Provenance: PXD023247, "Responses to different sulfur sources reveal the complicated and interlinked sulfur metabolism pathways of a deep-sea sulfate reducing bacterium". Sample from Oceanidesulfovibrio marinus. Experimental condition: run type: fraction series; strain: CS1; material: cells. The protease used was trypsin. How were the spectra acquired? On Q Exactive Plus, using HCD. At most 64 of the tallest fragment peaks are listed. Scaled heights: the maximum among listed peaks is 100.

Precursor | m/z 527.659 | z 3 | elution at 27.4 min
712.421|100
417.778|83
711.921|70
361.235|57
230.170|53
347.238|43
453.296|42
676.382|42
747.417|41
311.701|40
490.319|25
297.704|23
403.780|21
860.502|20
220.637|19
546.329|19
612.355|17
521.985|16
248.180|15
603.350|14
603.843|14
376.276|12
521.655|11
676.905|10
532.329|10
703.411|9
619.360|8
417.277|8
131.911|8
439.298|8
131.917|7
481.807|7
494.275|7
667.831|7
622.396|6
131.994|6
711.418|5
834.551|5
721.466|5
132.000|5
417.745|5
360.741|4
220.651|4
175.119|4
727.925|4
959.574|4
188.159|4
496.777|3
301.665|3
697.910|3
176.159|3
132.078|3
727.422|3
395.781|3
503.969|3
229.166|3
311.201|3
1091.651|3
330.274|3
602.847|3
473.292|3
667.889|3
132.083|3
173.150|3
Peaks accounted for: 376.276 [y1]; 834.551 [y5]; 417.778 [y5²⁺]; 453.296 [y6²⁺]; 481.807 [y7²⁺]; 1091.651 [y8]; 546.329 [y8²⁺]; 490.319 [b2]; 619.360 [b3]; 676.382 [b4]; 747.417 [b5]; 473.292 [y7-NH3²⁺]; 521.655 [precursor-H2O³⁺]; 521.985 [precursor-NH3³⁺]; 230.170 [tag ion]
Call: (+229.16)-LFEGAMLTLK(+229.16), outside chance
Precursor neutral mass: 1579.955 Da